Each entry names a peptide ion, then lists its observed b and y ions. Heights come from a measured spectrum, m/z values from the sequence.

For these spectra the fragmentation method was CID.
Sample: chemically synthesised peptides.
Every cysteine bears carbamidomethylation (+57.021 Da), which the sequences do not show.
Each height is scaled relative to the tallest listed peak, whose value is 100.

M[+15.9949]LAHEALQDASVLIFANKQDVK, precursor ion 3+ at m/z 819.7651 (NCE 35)
246.181	6	y2
261.127	3	b2
332.164	5	b3
361.208	3	y3
401.725	3	y7^2
455.726	6	b8^2
469.223	8	b4
475.259	5	y8^2
489.267	6	y4
513.240	9	b9^2
531.801	6	y9^2
548.758	8	b10^2
588.343	8	y10^2
592.274	11	b11^2
598.265	12	b5
617.362	9	y5
637.877	6	y11^2
641.808	9	b12^2
669.302	12	b6
681.393	11	y12^2
698.350	17	b13^2
716.912	14	y13^2
731.405	23	y6
774.425	9	y14^2
782.387	26	b7
802.442	46	y7
828.427	6	b15^2
838.454	9	y15^2
863.945	6	b16^2
894.996	12	y16^2
910.445	9	b8
920.967	5	b17^2
930.515	34	y17^2
949.510	38	y8
985.014	6	b18^2
995.036	35	y18^2
1025.472	12	b9
1049.043	15	b19^2
1062.594	23	y9
1063.566	40	y19^2
1096.509	6	b10
1099.084	29	y20^2
1106.557	100	b20^2
1156.091	22	b21^2
1175.678	15	y10
1183.541	6	b11
1274.747	3	y11
1282.610	6	b12
1361.779	5	y12
1395.694	9	b13
1508.778	5	b14

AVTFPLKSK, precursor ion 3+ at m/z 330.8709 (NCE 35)
171.113	40	b2
286.692	10	y5^2
360.226	8	y6^2
410.750	100	y7^2
460.284	21	y8^2
572.377	35	y5

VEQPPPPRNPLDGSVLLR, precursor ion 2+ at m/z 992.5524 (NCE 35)
620.362	30	y11^2
644.409	99	y6
717.415	1	y13^2
759.436	2	y7
765.941	4	y14^2
792.412	3	b15^2
814.468	11	y15^2
878.497	27	y16^2
901.489	3	b8
969.573	8	y9
1015.532	4	b9
1083.616	5	y10
1112.585	6	b10
1225.669	2	b11
1340.696	100	b12
1583.818	1	b15
1809.986	4	b17

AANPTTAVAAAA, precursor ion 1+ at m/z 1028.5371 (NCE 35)
556.273	1	b6
627.310	3	b7
726.378	17	b8
772.420	4	y9
797.415	23	b9
868.452	56	b10
886.463	2	y10
939.489	100	b11

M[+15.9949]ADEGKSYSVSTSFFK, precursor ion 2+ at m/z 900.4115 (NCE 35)
294.181	8	y2
441.250	8	y3
451.735	8	y8^2
463.149	12	b4
520.171	4	b5
528.282	17	y4
629.329	12	y5
648.266	12	b6
669.340	17	y12^2
716.361	42	y6
733.862	21	y13^2
735.298	17	b7
791.375	33	y14^2
815.430	17	y7
826.894	8	y15^2
827.359	8	b15^2
902.462	4	y8
985.393	4	b9
1065.525	42	y9
1084.462	17	b10
1152.557	100	y10
1171.494	4	b11
1272.541	4	b12
1280.652	12	y11
1337.674	46	y12
1466.716	21	y13
1506.642	8	b14
1653.710	8	b15

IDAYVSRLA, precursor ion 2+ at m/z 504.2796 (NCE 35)
203.139	6	y2
229.118	23	b2
300.155	8	b3
354.706	3	y6^2
359.240	4	y3
390.224	6	y7^2
403.214	24	b7^2
446.272	52	y4
447.738	16	y8^2
459.756	100	b8^2
463.219	16	b4
545.341	53	y5
562.287	18	b5
649.319	3	b6
708.404	14	y6
779.441	28	y7
805.420	18	b7
894.468	5	y8
918.504	5	b8

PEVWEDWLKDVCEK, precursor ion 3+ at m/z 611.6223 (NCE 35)
227.103	15	b2
326.171	7	b3
389.692	2	y6^2
436.186	2	y3
446.234	1	y7^2
512.250	2	b4
535.254	9	y4
539.273	21	y8^2
596.787	11	y9^2
641.293	3	b5
650.281	15	y5
661.308	6	y10^2
754.348	45	y11^2
756.320	11	b6
778.376	10	y6
779.356	4	b12^2
803.882	100	y12^2
868.403	29	y13^2
891.460	3	y7
942.399	2	b7
1055.483	2	b8
1077.540	2	y8
1192.567	1	y9

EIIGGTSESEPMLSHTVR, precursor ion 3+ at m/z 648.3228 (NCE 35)
243.134	4	b2
356.218	1	b3
470.755	5	y8^2
535.277	2	y9^2
578.793	7	y10^2
686.830	26	y12^2
737.354	15	y13^2
765.865	27	y14^2
794.375	100	y15^2
850.917	61	y16^2
940.503	1	y8

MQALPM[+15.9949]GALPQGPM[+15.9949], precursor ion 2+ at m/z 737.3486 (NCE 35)
260.106	4	b2
263.106	2	y2
320.127	7	y3
331.143	13	b3
444.228	21	b4
545.239	93	y5
658.323	45	y6
688.316	6	b6
729.360	2	y7
745.337	1	b7
786.381	5	y8
816.374	44	b8
929.458	100	b9
933.417	1	y9
1030.470	65	y10
1143.554	3	y11
1154.570	10	b11
1211.591	5	b12

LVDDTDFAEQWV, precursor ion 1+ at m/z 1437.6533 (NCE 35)
659.288	3	b6
779.372	4	y6
806.357	10	b7
877.394	14	b8
894.399	1	y7
1006.436	23	b9
1134.495	50	b10
1225.501	4	y10
1320.574	100	b11

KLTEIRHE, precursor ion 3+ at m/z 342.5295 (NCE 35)
148.060	8	y1
277.656	100	y4^2
285.119	1	y2
392.701	16	y6^2
439.764	21	b7^2
441.220	5	y3
449.243	39	y7^2
472.277	13	b4
554.305	1	y4
683.347	2	y5

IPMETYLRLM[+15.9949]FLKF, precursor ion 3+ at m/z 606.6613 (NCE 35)
471.227	15	b4
542.323	7	y8^2
623.854	7	y9^2
632.825	4	b10^2
674.378	22	y10^2
706.359	30	b11^2
738.900	41	y11^2
762.901	22	b12^2
804.420	89	y12^2
826.949	19	b13^2
852.946	100	y13^2

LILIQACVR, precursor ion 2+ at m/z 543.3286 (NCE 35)
175.119	7	y1
227.175	43	b2
274.187	4	y2
317.160	2	y5^2
340.259	40	b3
373.703	2	y6^2
430.245	41	y7^2
434.218	22	y3
453.344	28	b4
486.787	3	y8^2
505.255	42	y4
581.402	16	b5
633.314	78	y5
652.439	11	b6
746.398	56	y6
812.470	3	b7
859.482	100	y7
911.538	12	b8